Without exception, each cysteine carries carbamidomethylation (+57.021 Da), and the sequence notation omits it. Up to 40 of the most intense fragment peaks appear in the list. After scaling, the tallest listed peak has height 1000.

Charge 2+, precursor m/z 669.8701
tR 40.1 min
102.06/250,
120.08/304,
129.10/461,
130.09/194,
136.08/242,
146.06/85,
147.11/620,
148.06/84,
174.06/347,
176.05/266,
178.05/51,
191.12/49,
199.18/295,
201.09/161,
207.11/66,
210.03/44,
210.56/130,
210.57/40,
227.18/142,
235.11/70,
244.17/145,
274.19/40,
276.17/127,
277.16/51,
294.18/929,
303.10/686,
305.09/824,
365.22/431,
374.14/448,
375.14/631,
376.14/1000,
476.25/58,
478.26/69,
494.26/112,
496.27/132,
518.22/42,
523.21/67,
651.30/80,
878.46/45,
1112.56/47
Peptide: LIYAYAEATVPK (90%)
Modified residues: none; Formula: C64H99N13O18; Theoretical neutral mass: 1337.7231 Da; Share of listed intensity explained: 25%; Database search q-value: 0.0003; Observed mass: 1337.726 Da
Fragment assignments:
m/z 147.11: y1 +K
m/z 244.17: y2 +P
m/z 878.46: y8
m/z 1112.56: y10 +YA
m/z 227.18: b2 +LI
m/z 129.10: y1-H2O
m/z 130.09: y1-NH3
m/z 199.18: a2
m/z 102.06: Imm-E
m/z 136.08: Imm-Y

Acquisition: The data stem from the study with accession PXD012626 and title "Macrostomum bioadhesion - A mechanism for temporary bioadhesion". The material is from Macrostomum lignano. Sample conditions: strain: DV1; material: tail tissue; extract: deglycosylated. Protein digestion was performed with trypsin. Instrument and fragmentation method: Q Exactive, HCD.